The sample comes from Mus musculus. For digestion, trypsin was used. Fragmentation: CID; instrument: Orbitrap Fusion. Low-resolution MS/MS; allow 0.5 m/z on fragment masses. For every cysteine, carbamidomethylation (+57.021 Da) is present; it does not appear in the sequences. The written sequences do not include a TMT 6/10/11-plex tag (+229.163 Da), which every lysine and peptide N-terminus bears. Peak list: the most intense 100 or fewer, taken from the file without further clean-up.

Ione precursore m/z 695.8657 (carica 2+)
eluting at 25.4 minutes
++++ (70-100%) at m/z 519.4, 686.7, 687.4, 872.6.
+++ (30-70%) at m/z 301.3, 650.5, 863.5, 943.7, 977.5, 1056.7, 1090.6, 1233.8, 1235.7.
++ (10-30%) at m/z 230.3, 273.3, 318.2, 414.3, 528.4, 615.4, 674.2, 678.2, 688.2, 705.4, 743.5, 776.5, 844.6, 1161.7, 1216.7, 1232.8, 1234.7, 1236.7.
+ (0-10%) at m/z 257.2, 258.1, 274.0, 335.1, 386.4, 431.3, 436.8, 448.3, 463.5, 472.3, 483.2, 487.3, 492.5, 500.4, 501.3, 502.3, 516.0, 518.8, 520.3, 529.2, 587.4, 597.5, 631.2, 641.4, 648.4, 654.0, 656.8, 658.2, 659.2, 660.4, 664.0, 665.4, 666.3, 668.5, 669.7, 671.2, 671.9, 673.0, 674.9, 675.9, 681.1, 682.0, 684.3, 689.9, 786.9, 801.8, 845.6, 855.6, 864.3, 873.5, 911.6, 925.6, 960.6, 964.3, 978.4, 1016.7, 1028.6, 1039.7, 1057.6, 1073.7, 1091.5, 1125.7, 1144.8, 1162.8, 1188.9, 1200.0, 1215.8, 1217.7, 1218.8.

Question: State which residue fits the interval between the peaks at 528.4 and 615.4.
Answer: For a gap of 87.0, the match is serine (S), with residue mass 87.0.

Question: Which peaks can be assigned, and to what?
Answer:
y3+	448.3
y4+	519.4
y5+	648.4
y6+	705.4
y7+	776.5
y8+	863.5
y9+	977.5
y10+	1090.6
b1+	301.3
b2+	414.3
b3+	528.4
b4+	615.4
b6+	743.5
b7+	872.6
b8+	943.7
b9+	1056.7
b10+	1216.7
y2-NH3+	318.2
y3-NH3+	431.3
y9-NH3+	960.6
b4-H2O+	597.5
b5-H2O+	668.5
b7-NH3+	855.6
b8-H2O+	925.6
b9-NH3+	1039.7
a1+	273.3
a2+	386.4
a3+	500.4
a4+	587.4
a7+	844.6
parent-H2O++	686.7
y4+ 13C	520.3
y8+ 13C	864.3
b7+ 13C	873.5
y9+ 13C	978.4
b9+ 13C	1057.6
y10+ 13C	1091.5
b10+ 13C	1217.7

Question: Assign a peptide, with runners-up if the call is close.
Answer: ALNSAGEAICR, 99%

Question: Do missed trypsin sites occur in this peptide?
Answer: Zero.

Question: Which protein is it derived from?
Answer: Isoform 3 of Titin (Ttn, A2ASS6-3), residues 5359 to 5369; the same sequence is also encoded elsewhere (other genes: 1).

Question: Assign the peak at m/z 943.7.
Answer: For m/z 943.7, the assignment is b8+: the first 8 residues (ALNSAGEA), charge 1+.